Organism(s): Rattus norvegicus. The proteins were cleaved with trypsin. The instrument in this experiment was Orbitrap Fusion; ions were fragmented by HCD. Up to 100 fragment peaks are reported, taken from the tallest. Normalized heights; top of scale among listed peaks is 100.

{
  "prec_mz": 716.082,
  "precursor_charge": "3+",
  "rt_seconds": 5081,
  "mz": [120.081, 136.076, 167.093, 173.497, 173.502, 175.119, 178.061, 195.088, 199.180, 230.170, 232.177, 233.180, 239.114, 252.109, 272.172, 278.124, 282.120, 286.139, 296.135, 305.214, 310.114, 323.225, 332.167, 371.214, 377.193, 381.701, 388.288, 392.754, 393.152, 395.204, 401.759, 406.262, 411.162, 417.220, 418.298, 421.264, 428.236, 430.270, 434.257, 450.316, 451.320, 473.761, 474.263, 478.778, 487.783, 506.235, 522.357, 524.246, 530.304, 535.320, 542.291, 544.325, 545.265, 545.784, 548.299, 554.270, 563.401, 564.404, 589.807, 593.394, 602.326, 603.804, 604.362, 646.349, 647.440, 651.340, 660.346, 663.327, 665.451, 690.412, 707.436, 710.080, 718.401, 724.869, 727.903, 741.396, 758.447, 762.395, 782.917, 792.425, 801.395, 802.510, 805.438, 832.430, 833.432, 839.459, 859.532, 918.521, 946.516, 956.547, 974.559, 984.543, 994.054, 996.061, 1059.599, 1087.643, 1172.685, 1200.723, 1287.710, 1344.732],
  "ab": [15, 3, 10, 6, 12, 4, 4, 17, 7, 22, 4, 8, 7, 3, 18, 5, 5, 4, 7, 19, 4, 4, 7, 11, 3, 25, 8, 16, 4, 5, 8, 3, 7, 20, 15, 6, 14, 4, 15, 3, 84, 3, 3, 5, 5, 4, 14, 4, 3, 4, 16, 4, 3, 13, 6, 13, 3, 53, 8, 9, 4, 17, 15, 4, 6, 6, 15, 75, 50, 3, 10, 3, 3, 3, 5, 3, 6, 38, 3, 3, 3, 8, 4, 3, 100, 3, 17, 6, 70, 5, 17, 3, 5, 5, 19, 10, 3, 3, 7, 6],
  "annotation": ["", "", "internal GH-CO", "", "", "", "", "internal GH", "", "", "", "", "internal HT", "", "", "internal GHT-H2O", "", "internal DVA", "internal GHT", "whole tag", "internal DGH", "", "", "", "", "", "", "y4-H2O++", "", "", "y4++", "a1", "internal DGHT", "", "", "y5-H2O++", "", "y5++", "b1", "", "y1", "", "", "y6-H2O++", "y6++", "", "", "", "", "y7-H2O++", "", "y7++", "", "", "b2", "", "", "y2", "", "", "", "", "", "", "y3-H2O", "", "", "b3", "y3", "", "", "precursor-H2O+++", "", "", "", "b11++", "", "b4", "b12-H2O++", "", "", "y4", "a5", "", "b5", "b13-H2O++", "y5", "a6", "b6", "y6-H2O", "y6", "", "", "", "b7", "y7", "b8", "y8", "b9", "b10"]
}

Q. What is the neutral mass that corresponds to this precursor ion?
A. 2145.224 Da, obtained as 3 × (m/z − 1.00728).

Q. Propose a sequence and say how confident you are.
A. (tmtpro)-ENDVALIIDGHTLK(tmtpro) - 99%

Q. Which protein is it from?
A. Phospholipid-transporting ATPase (Atp8a2, A0A8I5ZQP3), residues 757 to 770; the same sequence is also encoded elsewhere (other genes: 1).

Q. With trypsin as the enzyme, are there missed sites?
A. None were missed.